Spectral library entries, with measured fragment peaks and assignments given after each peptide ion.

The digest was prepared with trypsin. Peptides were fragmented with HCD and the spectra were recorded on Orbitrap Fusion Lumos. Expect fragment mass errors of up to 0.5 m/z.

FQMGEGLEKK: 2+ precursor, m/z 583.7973
165.09:26
175.10:9
240.17:5
242.10:5
243.17:4
244.15:5
248.15:4 a(2)
259.14:13 b(2)-NH3
275.21:13 y(2)
276.14:45 b(2)
277.16:6
288.24:5
386.29:3 y(3)-H2O
404.27:5 y(3)
407.27:3 b(3)
411.23:3
446.42:6
460.29:3
470.31:3
486.26:5
492.69:3
501.57:29
502.34:11
510.53:9 y(9)²⁺
520.33:5
526.99:9
552.92:3
557.50:4
566.58:32
574.50:17 y(5)
575.49:26
599.29:4
614.40:4
617.32:4
649.40:4
703.56:5 y(6)
727.49:6
728.36:3
745.41:5 b(7)-H2O
760.49:39 y(7)
761.47:12 y(7)+i
763.43:4 b(7)
796.45:4
797.37:3
826.65:5
853.49:12
854.46:5
873.52:8 y(8)-H2O
874.48:5
891.54:100 y(8)
892.51:45
893.38:3
923.48:4
950.46:4
967.47:25
968.53:12
1002.56:11 b(9)-H2O or y(9)-NH3
1003.49:5
1019.58:5 y(9)
1020.57:5
1021.53:4
1038.47:28
1039.51:14
1049.45:4
Conf.: almost certain, 99%